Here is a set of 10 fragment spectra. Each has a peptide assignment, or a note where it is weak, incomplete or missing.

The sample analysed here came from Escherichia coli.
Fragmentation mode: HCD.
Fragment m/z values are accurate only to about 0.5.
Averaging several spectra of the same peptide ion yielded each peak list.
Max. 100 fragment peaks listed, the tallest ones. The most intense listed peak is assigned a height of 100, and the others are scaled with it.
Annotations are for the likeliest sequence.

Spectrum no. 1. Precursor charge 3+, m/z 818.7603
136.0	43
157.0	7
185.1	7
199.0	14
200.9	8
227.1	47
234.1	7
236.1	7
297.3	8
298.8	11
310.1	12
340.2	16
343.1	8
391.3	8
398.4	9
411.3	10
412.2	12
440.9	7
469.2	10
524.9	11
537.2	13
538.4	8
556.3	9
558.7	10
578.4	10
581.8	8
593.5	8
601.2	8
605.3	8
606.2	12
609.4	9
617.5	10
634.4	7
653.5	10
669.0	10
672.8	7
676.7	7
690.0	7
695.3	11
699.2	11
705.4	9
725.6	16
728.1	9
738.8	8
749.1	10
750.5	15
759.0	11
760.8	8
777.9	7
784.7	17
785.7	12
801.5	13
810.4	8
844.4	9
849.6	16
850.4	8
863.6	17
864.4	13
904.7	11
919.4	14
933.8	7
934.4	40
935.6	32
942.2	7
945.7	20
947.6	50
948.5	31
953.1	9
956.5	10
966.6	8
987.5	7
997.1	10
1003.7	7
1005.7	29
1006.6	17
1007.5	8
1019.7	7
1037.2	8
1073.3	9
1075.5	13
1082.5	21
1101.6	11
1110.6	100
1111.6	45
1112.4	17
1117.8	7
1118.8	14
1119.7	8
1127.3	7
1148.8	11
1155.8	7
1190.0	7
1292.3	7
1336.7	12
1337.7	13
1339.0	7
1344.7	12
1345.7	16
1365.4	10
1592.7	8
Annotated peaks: [(750.5, "y6"), (863.6, "y7 +L"), (934.4, "y8 +A"), (1005.7, "y9 +A"), (1118.8, "y10 +L"), (1344.7, "y12 +PE"), (398.4, "b3 +LRQ"), (947.6, "b8"), (1110.6, "b9 +Y"), (1336.7, "b11 +PE"), (669.0, "b11^2+"), (725.6, "b12^2+ +L"), (391.3, "y3-NH3"), (948.5, "b8 M+1"), (1006.6, "y9 M+1"), (1111.6, "b9 M+1"), (1119.7, "y10 M+1"), (1337.7, "b11 M+1")]
Proposed sequence: LRQITGN(+0.98)YYPELAALNVENFK (prob. 0.99)
Cleavages seen: 8 of 20
Species: Escherichia coli
Order not shown by the fragments: L1-Q3, I4-Y8, P10-E11, N16-K21

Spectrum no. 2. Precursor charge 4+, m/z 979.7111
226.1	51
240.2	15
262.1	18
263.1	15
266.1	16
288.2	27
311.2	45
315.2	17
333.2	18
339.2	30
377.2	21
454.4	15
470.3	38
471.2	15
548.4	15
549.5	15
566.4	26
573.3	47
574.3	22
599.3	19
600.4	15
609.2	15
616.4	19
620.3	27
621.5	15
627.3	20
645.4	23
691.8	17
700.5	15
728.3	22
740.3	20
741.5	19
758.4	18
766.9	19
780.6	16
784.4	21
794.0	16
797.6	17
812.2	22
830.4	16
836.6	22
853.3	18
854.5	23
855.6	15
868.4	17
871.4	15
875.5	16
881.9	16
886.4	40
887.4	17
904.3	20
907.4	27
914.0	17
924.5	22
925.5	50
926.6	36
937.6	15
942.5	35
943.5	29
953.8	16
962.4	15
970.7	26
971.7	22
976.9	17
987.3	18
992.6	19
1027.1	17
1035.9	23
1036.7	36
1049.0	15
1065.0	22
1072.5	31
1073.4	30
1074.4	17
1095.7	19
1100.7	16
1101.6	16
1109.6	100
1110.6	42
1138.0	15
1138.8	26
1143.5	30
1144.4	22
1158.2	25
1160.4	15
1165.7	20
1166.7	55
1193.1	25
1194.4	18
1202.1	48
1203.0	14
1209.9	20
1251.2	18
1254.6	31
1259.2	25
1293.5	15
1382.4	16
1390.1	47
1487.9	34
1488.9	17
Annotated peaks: [(333.2, "y3 +QDA"), (470.3, "y4 +H"), (599.3, "y5 +E"), (728.3, "y6 +E"), (886.4, "y8 +GT"), (1072.5, "y10 +GE"), (1143.5, "y11 +A"), (1390.1, "y24^2+"), (1487.9, "y26^2+ +PV"), (758.4, "b7"), (871.4, "b8 +L"), (942.5, "b9 +A"), (1138.8, "b20^2+"), (315.2, "y3-H2O"), (868.4, "y8-H2O"), (288.2, "b3-H2O"), (854.5, "b8-NH3"), (924.5, "b9-H2O"), (925.5, "b9-NH3"), (616.4, "a6"), (700.5, "y13^2+ or b13^2+"), (1259.2, "y22^2+ or b22^2+"), (471.2, "y4 M+1"), (855.6, "b8-NH3 M+1"), (887.4, "y8 M+1"), (1144.4, "y11 M+1")]
Proposed sequence: GTFPQLNLAPVNFDAL(+6.02)FM(+15.99)NYLQQQAGEGTEEHQDA (prob. 0.90)
Cleavages seen: 12 of 34
Species: Escherichia coli
Order not shown by the fragments: G1-N7, P10-V11, N12-Y20, L21-Q24, G26-E27, G28-T29, Q33-A35

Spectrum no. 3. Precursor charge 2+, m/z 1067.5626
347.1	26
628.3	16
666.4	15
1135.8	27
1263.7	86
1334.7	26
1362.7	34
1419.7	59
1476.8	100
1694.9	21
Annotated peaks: [(347.1, "y3 +ATR"), (1263.7, "y11"), (1362.7, "y12 +V"), (1419.7, "y13 +G"), (1476.8, "y14 +G"), (1694.9, "y16 +FA")]
Proposed sequence: GVSPVFAGGVEYAITPEIATR (prob. 0.90)
Cleavages seen: 6 of 20
Species: Escherichia coli
Order not shown by the fragments: G1-V5, F6-A7, E11-I18, A19-R21

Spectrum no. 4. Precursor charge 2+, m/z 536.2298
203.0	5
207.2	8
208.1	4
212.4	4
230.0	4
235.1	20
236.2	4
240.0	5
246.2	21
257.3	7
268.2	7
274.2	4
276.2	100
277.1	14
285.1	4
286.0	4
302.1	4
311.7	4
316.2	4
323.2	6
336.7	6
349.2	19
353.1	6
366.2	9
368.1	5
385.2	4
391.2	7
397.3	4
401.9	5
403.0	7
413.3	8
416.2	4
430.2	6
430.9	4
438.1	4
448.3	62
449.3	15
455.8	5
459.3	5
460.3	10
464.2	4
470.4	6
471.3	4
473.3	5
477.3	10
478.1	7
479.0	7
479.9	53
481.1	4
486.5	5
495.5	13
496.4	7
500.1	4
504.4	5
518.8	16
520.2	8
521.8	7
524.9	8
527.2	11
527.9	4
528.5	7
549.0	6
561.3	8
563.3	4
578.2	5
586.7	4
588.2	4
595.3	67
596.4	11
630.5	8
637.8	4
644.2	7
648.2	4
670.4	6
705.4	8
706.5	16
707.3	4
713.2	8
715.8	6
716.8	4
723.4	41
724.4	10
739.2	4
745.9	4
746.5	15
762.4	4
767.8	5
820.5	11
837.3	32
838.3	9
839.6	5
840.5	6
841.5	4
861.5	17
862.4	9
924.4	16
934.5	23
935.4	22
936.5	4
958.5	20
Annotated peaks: [(276.2, "y2 +TR"), (391.2, "y3 +D"), (448.3, "y4 +G"), (595.3, "y5 +F"), (723.4, "y6 +Q"), (837.3, "y7 +N"), (924.4, "y8 +S"), (235.1, "b2 +M(+15.99)S"), (349.2, "b3 +N"), (477.3, "b4 +Q"), (430.2, "y4-H2O"), (578.2, "y5-NH3"), (705.4, "y6-H2O"), (460.3, "b4-NH3"), (207.2, "a2"), (527.2, "p-H2O^2+"), (449.3, "y4 M+1"), (596.4, "y5 M+1"), (724.4, "y6 M+1"), (838.3, "y7 M+1")]
Proposed sequence: M(+15.99)SNQFGDTR (prob. 0.99)
Cleavages seen: 7 of 8
Species: Escherichia coli
Order not shown by the fragments: T8-R9

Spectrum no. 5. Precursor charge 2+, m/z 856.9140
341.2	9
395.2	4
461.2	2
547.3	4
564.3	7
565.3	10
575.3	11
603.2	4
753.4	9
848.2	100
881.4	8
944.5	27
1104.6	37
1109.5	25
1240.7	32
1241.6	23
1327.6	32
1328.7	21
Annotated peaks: [(1240.7, "y11"), (1327.6, "y12 +S"), (341.2, "y3-H2O"), (753.4, "b7-NH3"), (881.4, "b9-NH3"), (1109.5, "b11-NH3"), (848.2, "p-H2O^2+"), (1241.6, "y11 M+1"), (1328.7, "y12 M+1")]
Proposed sequence: QSGISHC(+57.02)GALDMPALR (prob. 0.60)

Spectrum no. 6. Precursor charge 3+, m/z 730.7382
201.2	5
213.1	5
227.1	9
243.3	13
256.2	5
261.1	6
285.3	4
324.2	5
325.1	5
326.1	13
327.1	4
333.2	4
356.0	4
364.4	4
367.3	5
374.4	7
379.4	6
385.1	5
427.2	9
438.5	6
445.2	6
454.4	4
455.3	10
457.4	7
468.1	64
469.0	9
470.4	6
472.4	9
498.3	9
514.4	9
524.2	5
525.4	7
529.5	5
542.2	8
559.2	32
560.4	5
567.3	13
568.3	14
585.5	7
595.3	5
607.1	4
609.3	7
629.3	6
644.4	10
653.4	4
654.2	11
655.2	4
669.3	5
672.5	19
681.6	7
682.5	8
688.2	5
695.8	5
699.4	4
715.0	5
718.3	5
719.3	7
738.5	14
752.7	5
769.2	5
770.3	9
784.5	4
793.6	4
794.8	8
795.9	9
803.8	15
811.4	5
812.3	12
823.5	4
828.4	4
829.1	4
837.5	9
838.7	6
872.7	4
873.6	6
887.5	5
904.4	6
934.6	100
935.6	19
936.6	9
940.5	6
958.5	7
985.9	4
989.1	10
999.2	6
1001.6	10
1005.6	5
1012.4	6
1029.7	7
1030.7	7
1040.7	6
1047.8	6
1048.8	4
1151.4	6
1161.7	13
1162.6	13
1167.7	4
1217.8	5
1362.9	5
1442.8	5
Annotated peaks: [(738.5, "y6"), (837.5, "y7 +V"), (934.6, "y8 +P"), (468.1, "y8^2+"), (1047.8, "y9 +L"), (1161.7, "y10 +N"), (803.8, "y14^2+"), (256.2, "b3 +AAL"), (472.4, "b5 +ES"), (585.5, "b6 +L"), (682.5, "b7 +P"), (958.5, "b9 +EF"), (367.3, "b4-H2O"), (455.3, "b5-NH3"), (567.3, "b6-H2O"), (1001.6, "a10"), (838.7, "y7 M+1"), (935.6, "y8 M+1"), (1048.8, "y9 M+1")]
Proposed sequence: AALESLPEFANLPVEEL(+6.02)ITK (prob. 0.99)
Cleavages seen: 10 of 19
Species: Escherichia coli
Order not shown by the fragments: A1-L3, E4-S5, E8-F9, E15-K20

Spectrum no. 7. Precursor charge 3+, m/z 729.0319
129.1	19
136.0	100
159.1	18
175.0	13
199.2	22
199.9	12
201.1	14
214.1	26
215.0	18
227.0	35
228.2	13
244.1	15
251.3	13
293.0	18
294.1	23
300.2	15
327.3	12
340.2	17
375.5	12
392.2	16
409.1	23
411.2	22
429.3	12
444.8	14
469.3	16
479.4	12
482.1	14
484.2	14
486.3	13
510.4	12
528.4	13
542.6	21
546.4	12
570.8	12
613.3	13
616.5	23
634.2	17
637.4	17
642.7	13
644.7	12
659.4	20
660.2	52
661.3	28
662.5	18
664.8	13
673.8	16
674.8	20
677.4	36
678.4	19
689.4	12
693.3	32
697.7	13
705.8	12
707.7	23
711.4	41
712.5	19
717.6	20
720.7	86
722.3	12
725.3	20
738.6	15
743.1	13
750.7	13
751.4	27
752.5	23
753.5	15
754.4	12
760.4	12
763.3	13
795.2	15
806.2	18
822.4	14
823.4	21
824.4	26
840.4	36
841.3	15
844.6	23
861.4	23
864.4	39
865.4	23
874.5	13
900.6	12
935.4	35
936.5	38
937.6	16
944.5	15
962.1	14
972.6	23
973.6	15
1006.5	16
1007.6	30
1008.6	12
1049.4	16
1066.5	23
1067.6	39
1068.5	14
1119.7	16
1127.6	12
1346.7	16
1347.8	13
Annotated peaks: [(294.1, "y2 +FK"), (409.1, "y3 +N(+0.98)"), (637.4, "y5 +VE"), (751.4, "y6 +N"), (864.4, "y7 +L"), (935.4, "y8 +A"), (1006.5, "y9 +A"), (1119.7, "y10 +L"), (972.6, "y17^2+"), (677.4, "b6"), (840.4, "b7 +Y"), (1066.5, "b9 +PE"), (824.4, "b15^2+"), (129.1, "y1-H2O"), (659.4, "b6-H2O"), (822.4, "b7-H2O"), (823.4, "b7-NH3"), (214.1, "a2"), (486.3, "a5"), (136.0, "immonium Y"), (678.4, "b6 M+1"), (841.3, "b7 M+1"), (865.4, "y7 M+1")]
Proposed sequence: QITGNYYPELAALNVEN(+0.98)FK (prob. 0.99)
Cleavages seen: 12 of 18
Species: Escherichia coli
Order not shown by the fragments: Q1-I2, T3-Y6, P8-E9, F18-K19

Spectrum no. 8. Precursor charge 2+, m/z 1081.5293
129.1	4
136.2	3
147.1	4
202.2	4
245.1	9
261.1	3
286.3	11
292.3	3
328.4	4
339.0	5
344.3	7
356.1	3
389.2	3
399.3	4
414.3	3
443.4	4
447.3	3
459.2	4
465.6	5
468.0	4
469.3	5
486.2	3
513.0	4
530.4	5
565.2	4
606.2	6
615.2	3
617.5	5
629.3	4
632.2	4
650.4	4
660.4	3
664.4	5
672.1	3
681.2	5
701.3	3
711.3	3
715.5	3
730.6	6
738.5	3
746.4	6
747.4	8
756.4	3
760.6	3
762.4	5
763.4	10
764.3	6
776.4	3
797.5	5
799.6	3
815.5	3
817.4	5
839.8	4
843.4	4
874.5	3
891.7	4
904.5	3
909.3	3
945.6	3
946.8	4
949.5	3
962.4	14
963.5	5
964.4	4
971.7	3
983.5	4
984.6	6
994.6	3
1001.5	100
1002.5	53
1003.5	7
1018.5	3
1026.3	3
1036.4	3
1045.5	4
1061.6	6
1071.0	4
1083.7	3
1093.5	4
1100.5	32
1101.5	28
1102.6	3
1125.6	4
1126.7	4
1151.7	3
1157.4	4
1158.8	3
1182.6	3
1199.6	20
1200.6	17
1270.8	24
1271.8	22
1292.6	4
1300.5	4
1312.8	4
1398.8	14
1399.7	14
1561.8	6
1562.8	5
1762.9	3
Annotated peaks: [(530.4, "y5"), (817.4, "y7 +TW"), (904.5, "y8 +S"), (1001.5, "y9 +P"), (1100.5, "y10 +V"), (1199.6, "y11 +V"), (1270.8, "y12 +A"), (1398.8, "y13 +Q"), (1561.8, "y14 +Y"), (286.3, "b3 +DGI"), (486.2, "b5 +IS"), (983.5, "y9-H2O"), (1182.6, "y11-NH3"), (746.4, "b7-H2O"), (747.4, "b7-NH3"), (874.5, "b8-H2O"), (1045.5, "b10-NH3"), (136.2, "immonium Y"), (1002.5, "y9 M+1"), (1200.6, "y11 M+1"), (1271.8, "y12 M+1"), (1399.7, "y13 M+1"), (1562.8, "y14 M+1")]
Proposed sequence: DGIISN(+0.98)YQAVVPSTWNSGPR (prob. 0.99)
Cleavages seen: 11 of 19
Species: Escherichia coli
Order not shown by the fragments: D1-I3, I4-S5, T14-W15, N16-R20

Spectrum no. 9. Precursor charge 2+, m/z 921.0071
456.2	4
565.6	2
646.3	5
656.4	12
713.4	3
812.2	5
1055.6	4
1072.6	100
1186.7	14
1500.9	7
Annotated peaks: [(1072.6, "y10"), (1500.9, "y13 +EWL"), (656.4, "b5"), (713.4, "y6-NH3"), (1055.6, "y10-NH3")]
Proposed sequence: NLIEWLPGSTIWAGKR (prob. 0.60)

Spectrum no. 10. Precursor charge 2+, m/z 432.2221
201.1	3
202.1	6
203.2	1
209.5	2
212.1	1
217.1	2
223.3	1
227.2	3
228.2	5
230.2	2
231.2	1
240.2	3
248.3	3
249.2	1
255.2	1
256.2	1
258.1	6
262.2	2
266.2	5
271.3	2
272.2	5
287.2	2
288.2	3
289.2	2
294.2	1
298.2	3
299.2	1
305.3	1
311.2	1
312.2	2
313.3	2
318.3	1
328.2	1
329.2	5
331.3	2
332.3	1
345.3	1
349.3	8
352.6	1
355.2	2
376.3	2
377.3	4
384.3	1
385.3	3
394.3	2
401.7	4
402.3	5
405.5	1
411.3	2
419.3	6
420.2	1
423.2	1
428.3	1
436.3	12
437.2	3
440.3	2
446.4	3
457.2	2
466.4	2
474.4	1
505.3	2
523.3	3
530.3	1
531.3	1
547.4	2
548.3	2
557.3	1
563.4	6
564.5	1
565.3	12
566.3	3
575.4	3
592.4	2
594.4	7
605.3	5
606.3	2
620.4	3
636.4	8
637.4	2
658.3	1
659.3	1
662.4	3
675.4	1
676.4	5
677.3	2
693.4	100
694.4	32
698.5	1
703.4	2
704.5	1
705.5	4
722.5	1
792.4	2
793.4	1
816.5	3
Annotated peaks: [(436.3, "y3 +FNR"), (565.3, "y4 +E"), (636.4, "y5 +A"), (693.4, "y6 +G"), (228.2, "b3 +AVG"), (575.4, "b6 +AEF"), (272.2, "y2-NH3"), (419.3, "y3-NH3"), (676.4, "y6-NH3"), (420.2, "y3-NH3 M+1"), (437.2, "y3 M+1"), (566.3, "y4 M+1"), (637.4, "y5 M+1"), (677.3, "y6-NH3 M+1"), (694.4, "y6 M+1")]
Proposed sequence: AVGAEFNR (prob. 0.99)
Cleavages seen: 5 of 7
Species: Escherichia coli
Order not shown by the fragments: A1-V2, N7-R8